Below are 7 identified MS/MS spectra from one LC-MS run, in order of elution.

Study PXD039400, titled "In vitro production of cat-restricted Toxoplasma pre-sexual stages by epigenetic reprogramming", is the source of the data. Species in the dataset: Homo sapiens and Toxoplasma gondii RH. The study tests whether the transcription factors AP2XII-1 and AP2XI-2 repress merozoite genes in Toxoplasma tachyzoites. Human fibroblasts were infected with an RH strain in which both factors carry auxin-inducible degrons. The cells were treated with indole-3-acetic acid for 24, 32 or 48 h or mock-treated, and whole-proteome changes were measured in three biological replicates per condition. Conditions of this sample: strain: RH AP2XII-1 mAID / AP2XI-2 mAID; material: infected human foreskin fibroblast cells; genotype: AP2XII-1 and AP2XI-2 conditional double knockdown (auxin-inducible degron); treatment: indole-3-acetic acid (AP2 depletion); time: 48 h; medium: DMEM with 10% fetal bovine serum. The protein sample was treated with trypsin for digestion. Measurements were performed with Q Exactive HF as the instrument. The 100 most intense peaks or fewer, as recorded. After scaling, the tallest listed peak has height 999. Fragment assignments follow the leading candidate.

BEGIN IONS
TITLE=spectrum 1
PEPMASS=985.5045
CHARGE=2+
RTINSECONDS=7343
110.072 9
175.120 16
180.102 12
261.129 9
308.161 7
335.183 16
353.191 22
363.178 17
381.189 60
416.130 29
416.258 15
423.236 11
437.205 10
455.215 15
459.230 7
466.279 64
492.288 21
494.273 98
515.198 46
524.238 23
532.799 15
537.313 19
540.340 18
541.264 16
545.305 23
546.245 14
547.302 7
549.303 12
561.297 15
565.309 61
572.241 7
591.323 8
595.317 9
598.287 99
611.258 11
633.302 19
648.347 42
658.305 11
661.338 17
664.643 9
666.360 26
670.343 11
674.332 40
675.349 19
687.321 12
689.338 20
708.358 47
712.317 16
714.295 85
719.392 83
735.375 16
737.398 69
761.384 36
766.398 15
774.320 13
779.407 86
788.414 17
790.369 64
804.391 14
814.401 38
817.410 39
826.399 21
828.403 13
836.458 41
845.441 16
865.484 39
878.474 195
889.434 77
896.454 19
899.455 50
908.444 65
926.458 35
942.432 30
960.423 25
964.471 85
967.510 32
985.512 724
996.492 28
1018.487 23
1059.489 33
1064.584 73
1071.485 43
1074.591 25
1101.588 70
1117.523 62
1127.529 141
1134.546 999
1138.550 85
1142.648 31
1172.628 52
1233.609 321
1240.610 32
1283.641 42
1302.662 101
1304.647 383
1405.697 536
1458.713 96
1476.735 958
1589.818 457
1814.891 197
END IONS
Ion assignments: y1 175.120 | y3 416.258 | y4 545.305 | y6 761.384 | y7 908.444 | y9 1134.546 | y10 1233.609 | y11 1304.647 | y12 1405.697 | y13 1476.735 | y14 1589.818 | b4 381.189 | b5 494.273 | b6 565.309 | b7 666.360 | b8 737.398 | b9 836.458 | y9-NH3 1117.523 | y13-H2O 1458.713 | b4-H2O 363.178 | b6-H2O 547.302 | b7-H2O 648.347 | b8-H2O 719.392 | b17-H2O^2+ 889.434 | a4 353.191 | a5 466.279 | a6 537.313 | int. ATHL 423.236 | H immonium 110.072
Proposed peptides:
1. AATHLATAVPEFSEELQR, probability 0.99

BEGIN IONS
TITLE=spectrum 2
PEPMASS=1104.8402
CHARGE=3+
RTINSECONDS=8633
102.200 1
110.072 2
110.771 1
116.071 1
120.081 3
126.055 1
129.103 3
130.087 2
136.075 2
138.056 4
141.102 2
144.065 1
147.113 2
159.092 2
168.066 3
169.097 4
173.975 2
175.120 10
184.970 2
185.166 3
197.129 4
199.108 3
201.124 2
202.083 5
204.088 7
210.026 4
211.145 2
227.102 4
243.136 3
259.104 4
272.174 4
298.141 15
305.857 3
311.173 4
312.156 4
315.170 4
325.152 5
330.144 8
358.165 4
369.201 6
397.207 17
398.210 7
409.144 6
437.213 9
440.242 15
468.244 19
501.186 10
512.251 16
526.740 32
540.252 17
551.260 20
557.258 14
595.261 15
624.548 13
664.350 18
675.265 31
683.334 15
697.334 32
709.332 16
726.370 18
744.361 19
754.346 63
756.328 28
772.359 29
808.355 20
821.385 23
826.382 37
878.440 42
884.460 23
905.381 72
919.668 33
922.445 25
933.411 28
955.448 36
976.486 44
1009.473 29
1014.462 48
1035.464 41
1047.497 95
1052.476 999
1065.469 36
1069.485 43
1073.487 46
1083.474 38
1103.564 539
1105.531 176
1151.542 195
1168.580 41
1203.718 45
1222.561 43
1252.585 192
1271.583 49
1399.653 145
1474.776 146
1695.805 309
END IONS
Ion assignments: y1 175.120 | y3 369.201 | y4 440.242 | y6 697.334 | y7 826.382 | y9 1052.476 | y9^2+ 526.740 | y10 1151.542 | y11 1252.585 | y12 1399.653 | y22^2+ 1222.561 | b3 259.104 | b4 330.144 | b7 557.258 | b10 772.359 | b13 1069.485 | b14 1168.580 | y5-H2O 551.260 | y7-H2O 808.355 | y9-NH3 1035.464 | b7-NH3 540.252 | b10-H2O 754.346 | b12-H2O 922.445 | a10 744.361 | int. AP-CO 141.102 | int. AP 169.097 | int. VP 197.129 | int. PE-CO 199.108 | int. LS 201.124 | int. PE 227.102 | int. PAE 298.141 | int. PAEV 397.207 | int. PAEVA 468.244 | int. PMTTED 675.265 | H immonium 110.072 | F immonium 120.081 | int. PAEV isotope 398.210
Proposed peptides:
1. SGNAGGLSGAPAEVAPMTTEDFTVPEEQEAGHR, probability 0.90

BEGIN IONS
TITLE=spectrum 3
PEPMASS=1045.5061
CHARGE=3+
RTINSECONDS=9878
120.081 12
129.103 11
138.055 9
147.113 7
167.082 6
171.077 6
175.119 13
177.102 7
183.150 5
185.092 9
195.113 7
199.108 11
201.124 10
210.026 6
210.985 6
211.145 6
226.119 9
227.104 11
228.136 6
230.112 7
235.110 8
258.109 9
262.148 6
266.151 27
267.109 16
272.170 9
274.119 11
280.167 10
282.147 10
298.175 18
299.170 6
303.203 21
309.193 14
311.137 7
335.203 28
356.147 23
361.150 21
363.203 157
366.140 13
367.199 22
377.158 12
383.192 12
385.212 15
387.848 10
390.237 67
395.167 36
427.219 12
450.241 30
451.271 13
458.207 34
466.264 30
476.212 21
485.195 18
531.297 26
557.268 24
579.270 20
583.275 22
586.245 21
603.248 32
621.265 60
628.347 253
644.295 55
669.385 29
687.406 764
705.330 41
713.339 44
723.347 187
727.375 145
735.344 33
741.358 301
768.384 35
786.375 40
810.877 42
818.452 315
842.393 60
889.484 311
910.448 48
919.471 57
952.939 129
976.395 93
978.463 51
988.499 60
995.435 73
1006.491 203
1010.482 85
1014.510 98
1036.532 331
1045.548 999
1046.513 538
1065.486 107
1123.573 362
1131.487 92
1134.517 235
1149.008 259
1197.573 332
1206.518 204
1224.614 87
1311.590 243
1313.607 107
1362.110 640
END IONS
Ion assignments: y1 147.113 | y3 303.203 | y4 390.237 | y7 687.406 | y8 818.452 | y9 889.484 | y10 1036.532 | y11 1123.573 | y12 1224.614 | y25^2+ 1197.573 | b5 476.212 | b8 741.358 | b11 1006.491 | y1-H2O 129.103 | y7-H2O 669.385 | y7-H2O^2+ 335.203 | b3-H2O 274.119 | b4-H2O 361.150 | b5-H2O 458.207 | b8-H2O 723.347 | b11-H2O 988.499 | a2 177.102 | int. SP-H2O 167.082 | int. SP 185.092 | int. PP 195.113 | int. SL 201.124 | int. FS 235.110 | int. PPA 266.151 | int. PSL-H2O 280.167 | int. SPP 282.147 | int. PSL 298.175 | int. PPPA 363.203 | int. PPST 383.192 | F immonium 120.081
Proposed peptides:
1. GFSSPPPAPPAPPSTSSSSSSTSFAMPSLSVGK, probability 0.90

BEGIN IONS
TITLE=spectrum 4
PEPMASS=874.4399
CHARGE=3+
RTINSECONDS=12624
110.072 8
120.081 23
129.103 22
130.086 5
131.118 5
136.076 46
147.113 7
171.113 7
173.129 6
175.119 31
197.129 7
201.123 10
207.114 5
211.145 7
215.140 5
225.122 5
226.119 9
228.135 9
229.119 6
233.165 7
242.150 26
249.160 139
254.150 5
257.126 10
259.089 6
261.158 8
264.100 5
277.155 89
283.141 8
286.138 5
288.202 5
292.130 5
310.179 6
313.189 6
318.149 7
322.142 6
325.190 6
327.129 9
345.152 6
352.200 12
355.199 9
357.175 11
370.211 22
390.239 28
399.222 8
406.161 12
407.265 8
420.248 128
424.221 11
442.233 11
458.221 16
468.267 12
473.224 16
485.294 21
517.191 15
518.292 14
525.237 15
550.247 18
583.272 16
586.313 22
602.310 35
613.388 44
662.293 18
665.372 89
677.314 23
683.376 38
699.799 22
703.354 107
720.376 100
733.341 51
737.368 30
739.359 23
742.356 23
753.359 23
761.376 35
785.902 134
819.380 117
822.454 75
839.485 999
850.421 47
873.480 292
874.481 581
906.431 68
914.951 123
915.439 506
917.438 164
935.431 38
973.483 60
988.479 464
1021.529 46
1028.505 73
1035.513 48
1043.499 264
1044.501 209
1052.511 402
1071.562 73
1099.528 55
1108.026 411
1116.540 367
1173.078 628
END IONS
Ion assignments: y1 175.119 | y4 485.294 | y5 613.388 | y7 839.485 | y7^2+ 420.248 | y13^2+ 720.376 | y14^2+ 785.902 | y15^2+ 850.421 | y16^2+ 914.951 | y17^2+ 988.479 | y18^2+ 1052.511 | y19^2+ 1116.540 | y20^2+ 1173.078 | b2 277.155 | b3 390.239 | b4 518.292 | y4-NH3 468.267 | y7-NH3 822.454 | y16-NH3^2+ 906.431 | y18-H2O^2+ 1043.499 | y19-NH3^2+ 1108.026 | a2 249.160 | int. GL 171.113 | int. VE-CO 201.123 | int. VE 229.119 | int. LQ 242.150 | int. QQ 257.126 | int. PEK 355.199 | int. LQQ 370.211 | int. GLVE 399.222 | int. FEE 406.161 | int. PEKPGR 665.372 | F immonium 120.081 | Y immonium 136.076
Proposed peptides:
1. YILQQFEEMGLVESDPEKPGRR, probability 0.99

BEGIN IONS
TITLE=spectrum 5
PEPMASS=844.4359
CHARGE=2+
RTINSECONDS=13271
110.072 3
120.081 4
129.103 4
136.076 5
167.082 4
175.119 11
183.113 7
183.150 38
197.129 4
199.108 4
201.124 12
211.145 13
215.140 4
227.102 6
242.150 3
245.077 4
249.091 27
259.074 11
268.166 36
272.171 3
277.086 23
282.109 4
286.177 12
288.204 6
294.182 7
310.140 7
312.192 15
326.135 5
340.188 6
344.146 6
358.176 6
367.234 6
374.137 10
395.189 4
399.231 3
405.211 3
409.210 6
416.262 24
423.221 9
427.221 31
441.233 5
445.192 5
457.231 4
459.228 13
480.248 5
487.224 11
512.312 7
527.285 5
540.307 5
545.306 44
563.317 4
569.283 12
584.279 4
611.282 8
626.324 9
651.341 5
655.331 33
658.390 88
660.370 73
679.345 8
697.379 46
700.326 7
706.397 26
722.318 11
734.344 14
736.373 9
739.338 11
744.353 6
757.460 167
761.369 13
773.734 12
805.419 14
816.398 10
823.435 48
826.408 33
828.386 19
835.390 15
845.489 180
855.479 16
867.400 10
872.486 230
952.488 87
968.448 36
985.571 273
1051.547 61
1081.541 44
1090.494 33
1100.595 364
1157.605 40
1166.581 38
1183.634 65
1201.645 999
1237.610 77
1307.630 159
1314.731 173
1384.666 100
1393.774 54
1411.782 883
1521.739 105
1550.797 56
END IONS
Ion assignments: y1 175.119 | y2 288.204 | y3 416.262 | y4 545.306 | y5 658.390 | y6 757.460 | y7 872.486 | y8 985.571 | y9 1100.595 | y10 1201.645 | y11 1314.731 | y12 1411.782 | y12^2+ 706.397 | b2 277.086 | b3 374.137 | b4 487.224 | y10-H2O 1183.634 | y12-H2O 1393.774 | b2-H2O 259.074 | b3-CH4SO 310.140 | a2 249.091 | a4 459.228 | int. PI-CO 183.150 | int. IT-H2O 197.129 | int. EP-CO 199.108 | int. PI 211.145 | int. IT 215.140 | int. EP 227.102 | int. QL 242.150 | int. PIT-H2O 294.182 | int. PIT 312.192 | int. EPI 340.188 | int. DLD 344.146 | int. PITD 427.221 | int. EPIT 441.233 | int. TDLD 445.192 | int. DVLE 457.231 | int. PITDL 540.307 | int. PITDLD 655.331
Proposed peptides:
1. M[Oxidation]EPITDLDVLEQLR, probability 0.99

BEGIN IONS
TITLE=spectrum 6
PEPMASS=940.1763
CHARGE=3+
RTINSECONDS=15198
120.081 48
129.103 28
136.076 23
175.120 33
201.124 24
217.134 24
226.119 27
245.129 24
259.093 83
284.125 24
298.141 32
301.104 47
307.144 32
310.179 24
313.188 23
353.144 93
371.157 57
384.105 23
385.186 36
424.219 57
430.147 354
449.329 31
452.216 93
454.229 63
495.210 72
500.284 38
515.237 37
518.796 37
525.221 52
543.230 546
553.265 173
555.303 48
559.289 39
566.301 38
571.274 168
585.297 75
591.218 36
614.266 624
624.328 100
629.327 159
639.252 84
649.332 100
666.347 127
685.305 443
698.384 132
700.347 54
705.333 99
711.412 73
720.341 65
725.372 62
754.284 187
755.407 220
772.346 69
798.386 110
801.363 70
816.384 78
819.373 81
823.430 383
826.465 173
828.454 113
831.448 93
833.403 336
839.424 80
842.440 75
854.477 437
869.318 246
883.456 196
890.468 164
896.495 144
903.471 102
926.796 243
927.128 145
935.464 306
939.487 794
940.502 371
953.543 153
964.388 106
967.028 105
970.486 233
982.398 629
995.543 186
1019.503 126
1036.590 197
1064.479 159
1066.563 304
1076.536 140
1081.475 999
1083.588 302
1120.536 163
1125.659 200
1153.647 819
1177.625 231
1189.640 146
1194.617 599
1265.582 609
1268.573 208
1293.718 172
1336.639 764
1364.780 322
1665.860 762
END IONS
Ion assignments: y2 310.179 | y4 454.229 | y6 624.328 | y9 823.430 | y11 1083.588 | y17 1665.860 | b5 585.297 | b6 698.384 | b7 755.407 | b8 854.477 | b9 953.543 | b11 1153.647 | y1-H2O 129.103 | y11-NH3 1066.563 | y15-H2O^2+ 725.372 | b10-H2O 1036.590 | b10-H2O^2+ 518.796 | a11 1125.659 | int. LGAA 313.188 | int. QGQA 385.186 | F immonium 120.081 | Y immonium 136.076
Proposed peptides:
1. RDEAILGVVTVPTQGQAFLGAAGIGSYK, probability 0.90

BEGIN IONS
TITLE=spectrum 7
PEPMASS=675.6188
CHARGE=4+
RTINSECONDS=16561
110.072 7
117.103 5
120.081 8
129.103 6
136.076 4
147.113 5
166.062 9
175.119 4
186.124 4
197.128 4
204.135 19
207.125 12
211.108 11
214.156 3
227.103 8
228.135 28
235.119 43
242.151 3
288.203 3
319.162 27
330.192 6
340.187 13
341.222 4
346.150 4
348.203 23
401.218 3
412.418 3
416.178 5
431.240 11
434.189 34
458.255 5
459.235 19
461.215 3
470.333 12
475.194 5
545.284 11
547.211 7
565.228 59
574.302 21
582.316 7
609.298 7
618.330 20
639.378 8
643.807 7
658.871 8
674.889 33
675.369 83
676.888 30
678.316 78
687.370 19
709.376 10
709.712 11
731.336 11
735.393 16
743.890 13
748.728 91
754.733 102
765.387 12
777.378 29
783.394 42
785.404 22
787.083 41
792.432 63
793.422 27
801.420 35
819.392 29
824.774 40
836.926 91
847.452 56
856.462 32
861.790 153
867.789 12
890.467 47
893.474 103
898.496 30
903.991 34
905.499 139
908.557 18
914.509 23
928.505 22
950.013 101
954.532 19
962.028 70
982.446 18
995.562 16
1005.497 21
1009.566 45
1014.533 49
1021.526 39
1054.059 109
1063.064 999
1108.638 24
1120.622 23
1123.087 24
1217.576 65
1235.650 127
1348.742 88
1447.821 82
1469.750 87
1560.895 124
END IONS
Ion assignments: y1 147.113 | y2 204.135 | y3 319.162 | y4 434.189 | y5 565.228 | y6 678.316 | y7 777.378 | y8 890.467 | y9 1005.497 | y11 1217.576 | y11^2+ 609.298 | y13^2+ 743.890 | y14^2+ 793.422 | y15^2+ 836.926 | y16^2+ 893.474 | y17^2+ 950.013 | y18^2+ 1014.533 | y19^2+ 1063.064 | y20^3+ 754.733 | y21^3+ 787.083 | y22^3+ 824.774 | b2 228.135 | b3 341.222 | b7 801.420 | b7^2+ 401.218 | b8 914.509 | b16^2+ 905.499 | b17^2+ 962.028 | y1-H2O 129.103 | y2-H2O 186.124 | y4-H2O 416.178 | y5-H2O 547.211 | y13-NH3 1469.750 | y19-H2O^2+ 1054.059 | y20-NH3^2+ 1123.087 | b2-NH3 211.108 | int. PH-CO 207.125 | int. QL-CO 214.156 | int. PE 227.103 | int. PH 235.119 | int. QL 242.151 | int. PEI 340.187 | int. LPH 348.203 | int. PHPE 461.215 | int. PHPEI 574.302 | H immonium 110.072
Proposed peptides:
1. VQLPHPEILSVLRPDDIVLMDDGK, probability 0.99